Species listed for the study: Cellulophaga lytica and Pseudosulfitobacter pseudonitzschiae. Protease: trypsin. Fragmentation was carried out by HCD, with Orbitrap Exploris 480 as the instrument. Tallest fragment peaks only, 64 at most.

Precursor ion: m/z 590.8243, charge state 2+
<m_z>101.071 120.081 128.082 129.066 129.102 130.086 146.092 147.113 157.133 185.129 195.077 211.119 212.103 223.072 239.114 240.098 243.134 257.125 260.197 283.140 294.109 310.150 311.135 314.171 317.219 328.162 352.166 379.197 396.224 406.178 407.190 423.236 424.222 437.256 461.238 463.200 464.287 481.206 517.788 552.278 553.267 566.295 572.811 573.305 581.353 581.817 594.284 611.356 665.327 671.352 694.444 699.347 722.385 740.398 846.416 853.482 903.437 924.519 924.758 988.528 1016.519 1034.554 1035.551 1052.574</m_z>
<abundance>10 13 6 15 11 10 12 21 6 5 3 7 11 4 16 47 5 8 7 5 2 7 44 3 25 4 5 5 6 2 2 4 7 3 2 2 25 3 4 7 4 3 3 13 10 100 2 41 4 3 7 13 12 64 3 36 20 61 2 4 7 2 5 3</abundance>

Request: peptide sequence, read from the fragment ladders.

Given a precursor m/z of 590.8243 and a charge of 2+, the neutral mass equals 1179.634 Da.

y ions read from the C-terminal end; the starting point is water plus a proton (19.018):
y1 147.113: +128.095 = K
y2 260.197: +113.084 = L/I
y3 317.219: +57.022 = G
y4 464.287: +147.068 = F
y5 611.356: +147.069 = F
y6 740.398: +129.042 = E
y7 853.482: +113.084 = L/I
y8 924.519: +71.037 = A
y9 1052.574: +128.055 = Q
MH+ minus the last y ion: 128.07 = Q

b series | from N-terminus | start H+ (1.007):
b2 257.125: +256.118 = a gap consistent with Q + Q
b3 328.162: +71.037 = A

Calculated mass 1179.629 Da; matched peptide QQALEFFGLK. These steps cannot tell L from I.

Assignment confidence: confident
Assigned peaks: 147.11 = y1 +K; 260.20 = y2 +L; 317.22 = y3 +G; 464.29 = y4 +F; 611.36 = y5 +F; 740.40 = y6 +E; 853.48 = y7 +L; 924.52 = y8 +A; 1052.57 = y9 +Q; 257.13 = b2 +QQ; 328.16 = b3 +A; 129.10 = y1-H2O; 130.09 = y1-NH3; 722.39 = y6-H2O; 1035.55 = y9-NH3; 517.79 = y9-H2O++; 239.11 = b2-H2O; 240.10 = b2-NH3; 310.15 = b3-H2O; 311.14 = b3-NH3; 423.24 = b4-H2O; 424.22 = b4-NH3; 552.28 = b5-H2O; 553.27 = b5-NH3; 699.35 = b6-H2O; 846.42 = b7-H2O; 903.44 = b8-H2O; 1016.52 = b9-H2O; 101.07 = a1; 581.82 = precursor-H2O++; 157.13 = int. AL-CO; 185.13 = int. AL; 243.13 = int. LE; 314.17 = int. ALE; 352.17 = int. FFG; 461.24 = int. ALEF; 481.21 = int. EFFG; 120.08 = F immonium